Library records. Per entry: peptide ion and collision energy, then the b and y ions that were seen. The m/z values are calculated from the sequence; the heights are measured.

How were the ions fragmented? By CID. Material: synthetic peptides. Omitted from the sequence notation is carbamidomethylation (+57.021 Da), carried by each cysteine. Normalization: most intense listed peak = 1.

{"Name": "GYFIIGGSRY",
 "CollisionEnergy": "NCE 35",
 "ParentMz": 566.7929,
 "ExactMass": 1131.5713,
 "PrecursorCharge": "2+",
 "peaks": [[182.0812, 0.14, "y1"], [221.0921, 0.02, "b2"], [338.1823, 0.05, "y2"], [368.1605, 0.16, "b3"], [425.2143, 0.06, "y3"], [456.7505, 0.08, "y8++"], [476.2560, 0.25, "b9++"], [481.2445, 0.31, "b4"], [482.2358, 0.33, "y4"], [538.2822, 0.19, "y9++"], [539.2573, 1.00, "y5"], [594.3286, 0.48, "b5"], [651.3501, 0.19, "b6"], [652.3413, 0.32, "y6"], [708.3715, 0.05, "b7"], [765.4254, 0.08, "y7"], [795.4036, 0.03, "b8"], [912.4938, 0.03, "y8"], [951.5047, 0.47, "b9"]]}

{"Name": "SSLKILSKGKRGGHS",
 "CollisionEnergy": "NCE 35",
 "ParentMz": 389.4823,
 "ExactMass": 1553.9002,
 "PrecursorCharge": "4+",
 "peaks": [[175.0713, 0.08, "b2"], [243.1088, 0.01, "y2"], [276.1596, 0.02, "y8+++"], [300.1302, 0.01, "y3"], [305.5272, 0.05, "b9+++"], [321.7129, 0.01, "b6++"], [342.8650, 0.05, "y10+++"], [349.6883, 0.18, "y7++"], [365.2289, 0.05, "b7++"], [380.5596, 0.59, "y11+++"], [413.7357, 0.08, "y8++"], [416.2504, 0.03, "b4"], [423.2580, 0.26, "y12+++"], [438.2735, 0.02, "b13+++"], [457.7871, 0.29, "b9++"], [460.9526, 1.00, "y13+++"], [483.9598, 0.99, "b14+++"], [489.9633, 0.78, "y14+++"], [513.7938, 0.20, "y10++"], [529.3344, 0.08, "b5"], [570.3358, 0.36, "y11++"], [634.3833, 0.05, "y12++"], [642.4185, 0.03, "b6"], [698.3693, 0.02, "y7"], [729.4505, 0.01, "b7"]]}

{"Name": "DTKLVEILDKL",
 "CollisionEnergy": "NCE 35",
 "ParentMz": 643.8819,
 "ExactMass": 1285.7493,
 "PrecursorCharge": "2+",
 "peaks": [[260.1969, 0.25, "y2"], [279.1683, 0.02, "b5++"], [343.6896, 0.02, "b6++"], [345.1768, 0.05, "b3"], [375.2238, 0.19, "y3"], [400.2316, 0.01, "b7++"], [456.7737, 0.03, "b8++"], [458.2609, 0.22, "b4"], [471.7971, 0.18, "y8++"], [488.3079, 0.28, "y4"], [514.2871, 0.02, "b9++"], [535.8446, 0.33, "y9++"], [557.3293, 0.26, "b5"], [578.3346, 0.22, "b10++"], [586.3685, 1.00, "y10++"], [601.3920, 0.26, "y5"], [686.3719, 0.15, "b6"], [730.4345, 0.32, "y6"], [799.4560, 0.32, "b7"], [829.5029, 0.58, "y7"], [912.5400, 0.37, "b8"], [942.5870, 0.57, "y8"], [1027.5670, 0.66, "b9"], [1070.6820, 0.05, "y9"], [1155.6620, 0.09, "b10"]]}

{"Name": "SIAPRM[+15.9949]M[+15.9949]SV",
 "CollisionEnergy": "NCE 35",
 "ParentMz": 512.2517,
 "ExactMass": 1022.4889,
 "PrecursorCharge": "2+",
 "peaks": [[201.1234, 0.18, "b2"], [272.1605, 0.15, "b3"], [376.6751, 0.18, "y6++"], [412.1937, 1.00, "y7++"], [453.7122, 0.08, "b8++"], [752.3430, 0.43, "y6"], [819.3851, 0.02, "b7"], [823.3801, 0.32, "y7"]]}

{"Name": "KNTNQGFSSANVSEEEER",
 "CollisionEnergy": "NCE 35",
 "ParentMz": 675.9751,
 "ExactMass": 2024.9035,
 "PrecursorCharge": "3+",
 "peaks": [[304.1616, 0.05, "y2"], [389.6643, 0.01, "y6++"], [395.6957, 0.02, "b7++"], [433.2041, 0.06, "y3"], [439.1985, 0.04, "y7++"], [458.2358, 0.03, "b4"], [482.7278, 0.01, "b9++"], [496.2200, 0.07, "y8++"], [518.2463, 0.07, "b10++"], [531.7385, 0.02, "y9++"], [562.2467, 0.11, "y4"], [575.2546, 0.11, "y10++"], [586.2944, 0.03, "b5"], [618.7706, 0.08, "y11++"], [624.8020, 0.56, "b12++"], [643.3158, 0.07, "b6"], [668.3180, 0.07, "b13++"], [691.2893, 0.20, "y5"], [692.3047, 0.06, "y12++"], [720.8155, 0.04, "y13++"], [732.8393, 0.04, "b14++"], [778.3214, 1.00, "y6"], [784.8448, 0.02, "y14++"], [790.3842, 0.07, "b7"], [797.3606, 0.05, "b15++"], [861.8819, 0.06, "b16++"], [877.4163, 0.15, "b8"], [892.3901, 0.01, "y16++"], [926.4032, 0.05, "b17++"], [949.4116, 0.02, "y17++"], [964.4483, 0.03, "b9"], [991.4327, 0.17, "y8"], [1035.4854, 0.04, "b10"], [1062.4698, 0.04, "y9"], [1149.5283, 0.03, "b11"], [1236.5338, 0.01, "y11"], [1248.5967, 0.02, "b12"]]}

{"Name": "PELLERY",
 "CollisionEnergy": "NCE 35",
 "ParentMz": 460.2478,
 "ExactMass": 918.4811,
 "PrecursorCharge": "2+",
 "peaks": [[182.0812, 0.05, "y1"], [227.1026, 0.46, "b2"], [338.1823, 0.10, "y2"], [340.1867, 0.23, "b3"], [369.7109, 0.22, "b6++"], [453.2708, 0.03, "b4"], [467.2249, 0.18, "y3"], [580.3090, 0.42, "y4"], [582.3134, 0.03, "b5"], [693.3930, 1.00, "y5"], [738.4145, 0.04, "b6"], [822.4356, 0.20, "y6"]]}

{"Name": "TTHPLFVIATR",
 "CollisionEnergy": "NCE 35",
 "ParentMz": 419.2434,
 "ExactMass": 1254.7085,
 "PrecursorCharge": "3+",
 "peaks": [[174.1055, 0.02, "y3++"], [175.1190, 0.03, "y1"], [230.6475, 0.38, "y4++"], [276.1666, 0.19, "y2"], [280.1818, 0.17, "y5++"], [340.1616, 0.02, "b3"], [347.2037, 0.72, "y3"], [349.1870, 0.10, "b6++"], [353.7159, 0.05, "y6++"], [398.7213, 1.00, "b7++"], [410.2580, 0.07, "y7++"], [437.2143, 0.03, "b4"], [455.2633, 0.83, "b8++"], [458.7844, 0.02, "y8++"], [460.2878, 0.69, "y4"], [490.7818, 0.14, "b9++"], [527.3138, 0.04, "y9++"], [541.3057, 0.03, "b10++"], [550.2984, 0.04, "b5"], [559.3562, 0.09, "y5"], [577.8376, 0.02, "y10++"], [697.3668, 0.23, "b6"], [706.4246, 0.02, "y6"], [796.4352, 0.37, "b7"]]}

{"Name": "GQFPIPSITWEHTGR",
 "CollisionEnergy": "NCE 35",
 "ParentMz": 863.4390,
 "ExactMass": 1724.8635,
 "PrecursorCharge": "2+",
 "peaks": [[333.1557, 0.07, "b3"], [430.2085, 0.04, "b4"], [443.7119, 0.02, "y7++"], [470.2470, 0.08, "y4"], [500.2540, 0.02, "y8++"], [543.2925, 0.11, "b5"], [543.7700, 0.07, "y9++"], [592.2964, 0.36, "y10++"], [599.2896, 0.06, "y5"], [640.3453, 0.04, "b6"], [648.8384, 0.05, "y11++"], [697.3647, 0.66, "y12++"], [727.3774, 0.07, "b7"], [747.8724, 0.03, "b13++"], [770.8990, 0.53, "y13++"], [776.3832, 0.03, "b14++"], [785.3689, 0.07, "y6"], [834.9283, 0.34, "y14++"], [840.4614, 0.13, "b8"], [886.4166, 0.14, "y7"], [941.5091, 0.02, "b9"], [999.5007, 0.04, "y8"], [1086.5327, 0.04, "y9"], [1127.5884, 0.03, "b10"], [1183.5854, 1.00, "y10"], [1256.6310, 0.02, "b11"], [1296.6696, 0.04, "y11"], [1393.7223, 0.27, "y12"], [1494.7375, 0.02, "b13"], [1540.7906, 0.02, "y13"], [1551.7590, 0.02, "b14"]]}

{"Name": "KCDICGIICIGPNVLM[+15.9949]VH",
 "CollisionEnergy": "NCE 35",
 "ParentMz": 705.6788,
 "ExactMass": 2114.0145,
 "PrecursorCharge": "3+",
 "peaks": [[255.1452, 0.02, "y2"], [402.1806, 0.16, "y3"], [404.1598, 0.02, "b3"], [413.2180, 0.26, "y7++"], [424.1937, 0.06, "b7++"], [441.7287, 0.26, "y8++"], [480.7357, 0.04, "b8++"], [498.2708, 0.12, "y9++"], [515.2646, 0.35, "y4"], [517.2439, 0.15, "b4"], [560.7510, 0.19, "b9++"], [578.2861, 0.19, "y10++"], [614.3331, 0.07, "y5"], [617.2931, 0.36, "b10++"], [634.8281, 0.40, "y11++"], [645.8038, 0.46, "b11++"], [677.2745, 0.07, "b5"], [691.3702, 0.02, "y12++"], [694.3302, 0.03, "b12++"], [728.3760, 0.05, "y6"], [734.2960, 0.06, "b6"], [751.3516, 0.03, "b13++"], [799.8962, 0.04, "y14++"], [800.8859, 0.31, "b14++"], [825.4287, 0.82, "y7"], [847.3801, 0.41, "b7"], [857.4279, 0.23, "b15++"], [882.4502, 1.00, "y8"], [930.9456, 0.09, "b16++"], [960.4641, 0.22, "b8"], [980.4798, 0.14, "b17++"], [993.9670, 0.02, "y17++"], [995.5342, 0.22, "y9"], [1120.4948, 0.12, "b9"], [1155.5649, 0.11, "y10"], [1233.5789, 0.17, "b10"], [1268.6489, 0.03, "y11"], [1290.6003, 0.12, "b11"]]}

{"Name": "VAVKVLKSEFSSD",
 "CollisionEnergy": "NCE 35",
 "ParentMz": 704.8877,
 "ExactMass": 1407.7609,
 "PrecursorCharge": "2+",
 "peaks": [[221.0768, 0.04, "y2"], [270.1812, 0.08, "b3"], [308.1089, 0.08, "y3"], [369.7654, 0.05, "b7++"], [398.2762, 0.19, "b4"], [400.1771, 0.02, "y7++"], [413.2815, 0.02, "b8++"], [455.1772, 0.16, "y4"], [456.7191, 0.04, "y8++"], [477.8028, 0.04, "b9++"], [497.3446, 0.48, "b5"], [506.2533, 0.03, "y9++"], [551.3370, 0.08, "b10++"], [570.3008, 0.49, "y10++"], [584.2198, 0.07, "y5"], [594.8530, 0.16, "b11++"], [610.4286, 1.00, "b6"], [619.8350, 0.69, "y11++"], [638.3690, 0.32, "b12++"], [655.3535, 0.23, "y12++"], [671.2519, 0.24, "y6"], [738.5236, 0.27, "b7"], [799.3469, 0.69, "y7"], [825.5557, 0.11, "b8"], [912.4309, 0.98, "y8"], [954.5983, 0.30, "b9"], [1011.4993, 0.98, "y9"], [1101.6666, 0.32, "b10"], [1139.5942, 0.25, "y10"], [1188.6987, 0.04, "b11"], [1238.6627, 0.08, "y11"]]}

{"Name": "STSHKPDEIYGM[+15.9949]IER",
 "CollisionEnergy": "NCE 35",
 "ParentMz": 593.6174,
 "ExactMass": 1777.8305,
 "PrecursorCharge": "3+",
 "peaks": [[175.1190, 0.02, "y1"], [189.0870, 0.03, "b2"], [282.6441, 0.02, "y4++"], [304.1616, 0.05, "y2"], [311.1549, 0.01, "y5++"], [377.1799, 0.10, "b7++"], [392.6866, 0.31, "y6++"], [413.1779, 0.04, "b4"], [417.2456, 0.11, "y3"], [441.7012, 0.11, "b8++"], [449.2286, 0.03, "y7++"], [498.2433, 0.68, "b9++"], [541.2729, 0.06, "b5"], [564.2810, 0.18, "y4"], [571.2634, 0.17, "y9++"], [579.7749, 0.57, "b10++"], [608.2856, 0.05, "b11++"], [619.7897, 0.07, "y10++"], [621.3025, 0.82, "y5"], [681.8033, 0.07, "b12++"], [683.8372, 0.13, "y11++"], [738.3454, 0.05, "b13++"], [752.3666, 0.15, "y12++"], [753.3526, 0.07, "b7"], [784.3658, 1.00, "y6"], [795.8827, 0.59, "y13++"], [802.8667, 0.06, "b14++"], [846.4065, 0.02, "y14++"], [882.3952, 0.10, "b8"], [897.4499, 0.07, "y7"], [995.4792, 0.17, "b9"], [1026.4924, 0.06, "y8"], [1158.5426, 0.02, "b10"], [1238.5721, 0.04, "y10"]]}

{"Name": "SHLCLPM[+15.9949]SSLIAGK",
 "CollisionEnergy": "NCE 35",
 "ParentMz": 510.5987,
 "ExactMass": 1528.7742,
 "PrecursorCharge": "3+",
 "peaks": [[204.1343, 0.02, "y2"], [225.0982, 0.04, "b2"], [275.1714, 0.07, "y3"], [306.1521, 0.05, "b5++"], [338.1823, 0.06, "b3"], [354.6785, 0.16, "b6++"], [388.2554, 0.12, "y4"], [428.1962, 0.33, "b7++"], [460.2495, 1.00, "y9++"], [471.7122, 0.11, "b8++"], [498.2129, 0.57, "b4"], [501.3395, 0.31, "y5"], [571.7703, 0.09, "b10++"], [588.3715, 0.11, "y6"], [596.8069, 0.02, "y11++"], [611.2970, 0.64, "b5"], [628.3123, 0.06, "b11++"], [653.3489, 0.02, "y12++"], [663.8309, 0.06, "b12++"], [675.4036, 0.34, "y7"], [692.3416, 0.03, "b13++"], [822.4390, 0.05, "y8"], [855.3851, 0.03, "b7"], [919.4918, 0.05, "y9"]]}